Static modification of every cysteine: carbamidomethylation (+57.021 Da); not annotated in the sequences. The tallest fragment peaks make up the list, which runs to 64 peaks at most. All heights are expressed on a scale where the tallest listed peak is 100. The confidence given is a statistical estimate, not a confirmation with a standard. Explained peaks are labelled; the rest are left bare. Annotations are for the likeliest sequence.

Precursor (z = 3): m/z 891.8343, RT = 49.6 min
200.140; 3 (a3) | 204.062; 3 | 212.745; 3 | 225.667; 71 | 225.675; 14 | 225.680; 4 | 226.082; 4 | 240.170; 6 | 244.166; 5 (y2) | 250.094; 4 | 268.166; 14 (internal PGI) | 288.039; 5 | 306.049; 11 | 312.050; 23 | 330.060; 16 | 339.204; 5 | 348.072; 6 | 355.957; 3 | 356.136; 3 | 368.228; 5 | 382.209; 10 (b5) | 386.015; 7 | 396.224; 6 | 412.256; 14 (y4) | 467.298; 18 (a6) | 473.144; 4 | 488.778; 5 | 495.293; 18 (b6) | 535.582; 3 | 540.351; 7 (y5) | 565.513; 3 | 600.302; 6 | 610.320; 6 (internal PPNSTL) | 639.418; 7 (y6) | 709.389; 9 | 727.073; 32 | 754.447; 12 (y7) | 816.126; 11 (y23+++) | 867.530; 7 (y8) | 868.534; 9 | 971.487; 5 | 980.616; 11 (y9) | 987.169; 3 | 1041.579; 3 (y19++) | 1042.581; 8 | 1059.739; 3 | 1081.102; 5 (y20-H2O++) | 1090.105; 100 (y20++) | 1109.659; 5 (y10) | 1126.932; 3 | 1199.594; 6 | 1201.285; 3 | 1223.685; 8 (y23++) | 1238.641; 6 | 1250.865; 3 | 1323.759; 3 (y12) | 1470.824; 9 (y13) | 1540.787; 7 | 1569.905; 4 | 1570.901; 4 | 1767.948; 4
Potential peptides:
  AGVPGIPPNSTLVFDVELLDVKPAPK [99%]
Mods: none | Chemical formula: C124H201N29O36 | Error: +0.8 ppm | Intensity explained: 46% | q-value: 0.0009 | Measured neutral mass: 2672.481 Da

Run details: Digestion of the proteins employed trypsin. The peptide ions were fragmented by HCD; the mass spectrometer was Orbitrap Exploris 480.